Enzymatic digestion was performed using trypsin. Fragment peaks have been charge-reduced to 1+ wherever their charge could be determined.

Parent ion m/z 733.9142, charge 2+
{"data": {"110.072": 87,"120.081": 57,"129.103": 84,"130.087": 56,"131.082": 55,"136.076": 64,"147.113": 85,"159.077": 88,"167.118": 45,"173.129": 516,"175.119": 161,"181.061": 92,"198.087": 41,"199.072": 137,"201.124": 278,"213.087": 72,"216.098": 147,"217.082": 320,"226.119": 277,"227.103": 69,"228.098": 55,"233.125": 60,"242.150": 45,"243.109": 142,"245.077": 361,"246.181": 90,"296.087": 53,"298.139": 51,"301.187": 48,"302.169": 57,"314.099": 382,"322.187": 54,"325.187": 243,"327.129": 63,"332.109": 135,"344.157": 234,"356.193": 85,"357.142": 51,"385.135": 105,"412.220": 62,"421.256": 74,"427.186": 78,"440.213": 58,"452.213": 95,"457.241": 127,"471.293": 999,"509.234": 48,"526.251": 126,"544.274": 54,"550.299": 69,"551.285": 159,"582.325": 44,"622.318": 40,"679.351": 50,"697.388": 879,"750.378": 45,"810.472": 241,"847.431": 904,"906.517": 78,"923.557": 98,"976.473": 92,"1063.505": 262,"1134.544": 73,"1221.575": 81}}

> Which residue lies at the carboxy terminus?
Lysine, K.

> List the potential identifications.
1. TVTNQLIPEPQVK | 99%

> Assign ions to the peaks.
129.103 (y1-H2O); 130.087 (y1-NH3); 147.113 (y1); 173.129 (a2); 201.124 (b2); 246.181 (y2); 302.169 (b3); 325.187 (internal-PQV); 344.157 (internal-TNQ); 356.193 (internal-NQL); 452.213 (internal-PEPQ); 457.241 (internal-TNQL); 471.293 (y4); 544.274 (b5); 551.285 (internal-PEPQV); 582.325 (y5-H2O); 697.388 (y6); 810.472 (y7); 923.557 (y8)

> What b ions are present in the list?
b2, b3 and b5.

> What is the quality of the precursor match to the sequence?
The m/z calculates to 733.9143, so the error is -0.1 ppm.

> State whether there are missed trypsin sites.
Zero missed sites.

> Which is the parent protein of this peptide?
Midasin (LOC118265815, A0A9R0DP61, Spodoptera frugiperda), residues 988 to 1000; the same sequence is also encoded elsewhere (other genes: 1).